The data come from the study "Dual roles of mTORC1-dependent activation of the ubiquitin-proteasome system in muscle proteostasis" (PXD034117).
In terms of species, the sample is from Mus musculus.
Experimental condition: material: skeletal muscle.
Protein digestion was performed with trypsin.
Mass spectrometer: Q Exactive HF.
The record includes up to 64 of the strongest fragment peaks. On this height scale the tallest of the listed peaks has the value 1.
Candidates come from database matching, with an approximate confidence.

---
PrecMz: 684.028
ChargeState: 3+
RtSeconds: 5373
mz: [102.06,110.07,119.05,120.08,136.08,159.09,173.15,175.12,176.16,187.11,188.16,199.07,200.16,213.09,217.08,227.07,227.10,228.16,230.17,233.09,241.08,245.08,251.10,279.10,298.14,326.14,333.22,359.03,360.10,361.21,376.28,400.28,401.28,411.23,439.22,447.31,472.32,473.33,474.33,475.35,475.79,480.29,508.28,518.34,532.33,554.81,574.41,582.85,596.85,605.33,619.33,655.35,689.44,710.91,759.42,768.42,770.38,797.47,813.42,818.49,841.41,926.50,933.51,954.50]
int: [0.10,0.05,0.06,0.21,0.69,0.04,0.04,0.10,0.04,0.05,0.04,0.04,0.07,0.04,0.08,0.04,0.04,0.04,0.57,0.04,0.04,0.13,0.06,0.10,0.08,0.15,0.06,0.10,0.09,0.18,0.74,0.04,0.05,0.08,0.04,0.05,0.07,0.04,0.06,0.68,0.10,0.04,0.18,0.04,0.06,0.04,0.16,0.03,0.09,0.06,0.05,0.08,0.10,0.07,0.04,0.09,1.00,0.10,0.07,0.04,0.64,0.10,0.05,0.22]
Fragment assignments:
* 376.28 = y1
* 475.35 = y2
* 574.41 = y3
* 689.44 = y4
* 818.49 = y5
* 933.51 = y6
* 605.33 = y8++
* 361.21 = b1
* 508.28 = b2
* 655.35 = b3
* 770.38 = b4
* 841.41 = b5
* 954.50 = b6
* 333.22 = a1
* 480.29 = a2
* 813.42 = a5
* 926.50 = a6
* 217.08 = internal DE-CO
* 227.07 = internal DE-H2O
* 245.08 = internal DE
* 251.10 = internal YD-CO
* 279.10 = internal YD
* 360.10 = internal DED
* 102.06 = imm. E
* 120.08 = imm. F
* 136.08 = imm. Y
* 230.17 = cleaved tag
Likeliest peptide: [TMT6plex]-MFFDALYDEDVVK[TMT6plex]
Posterior probability: 0.99
Modifications: a TMT 6/10/11-plex tag on the N-terminus and a TMT 6/10/11-plex tag on K13
Matched intensity: 75%
From protein: Eukaryotic translation initiation factor 4 gamma 1 (Eif4g1, Q6NZJ6)
Protein positions: 1544-1556
Order taken from the database: none